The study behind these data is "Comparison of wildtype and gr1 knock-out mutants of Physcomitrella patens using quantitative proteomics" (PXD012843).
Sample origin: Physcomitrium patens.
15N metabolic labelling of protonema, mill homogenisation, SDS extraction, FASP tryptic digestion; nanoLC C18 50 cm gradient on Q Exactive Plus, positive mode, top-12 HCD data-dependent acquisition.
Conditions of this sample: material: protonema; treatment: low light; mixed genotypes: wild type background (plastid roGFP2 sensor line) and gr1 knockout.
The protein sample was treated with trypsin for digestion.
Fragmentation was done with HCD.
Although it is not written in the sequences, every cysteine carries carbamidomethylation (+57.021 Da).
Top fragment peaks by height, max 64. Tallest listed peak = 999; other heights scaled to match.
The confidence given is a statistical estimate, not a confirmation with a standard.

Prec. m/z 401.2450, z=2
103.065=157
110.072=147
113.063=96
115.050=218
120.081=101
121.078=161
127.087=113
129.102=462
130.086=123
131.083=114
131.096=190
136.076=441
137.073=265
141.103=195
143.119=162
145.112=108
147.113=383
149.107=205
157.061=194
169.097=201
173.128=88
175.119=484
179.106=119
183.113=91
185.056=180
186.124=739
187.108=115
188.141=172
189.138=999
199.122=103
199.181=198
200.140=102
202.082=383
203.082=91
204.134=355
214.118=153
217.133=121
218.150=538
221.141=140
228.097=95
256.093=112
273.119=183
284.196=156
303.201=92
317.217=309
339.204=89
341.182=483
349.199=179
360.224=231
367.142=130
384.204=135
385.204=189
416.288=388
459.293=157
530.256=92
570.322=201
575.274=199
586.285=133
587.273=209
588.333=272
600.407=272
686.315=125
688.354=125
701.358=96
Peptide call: SNAIVVAK, 99%
Modifications: none | Error: -0.2 ppm | Share of listed intensity explained: 26% | Bond coverage: 6 of 7 | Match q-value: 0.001 | Measured neutral mass: 800.475 Da
Matched peaks: y1 = 147.113, y2 = 218.150, y3 = 317.217, y4 = 416.288, y6 = 600.407, b2 = 202.082, b3 = 273.119, y1-H2O = 129.102, y1-NH3 = 130.086, y2-H2O = 200.140, b2-NH3 = 185.056, b3-NH3 = 256.093, internal-AIV = 284.196
Further peaks fit a co-eluting peptide: NVEVGVGK/2 at m/z 401.23, with y2 = 204.134, b2 = 214.118, y3 = 303.201, y4 = 360.224, y5 = 459.293, y6 = 588.333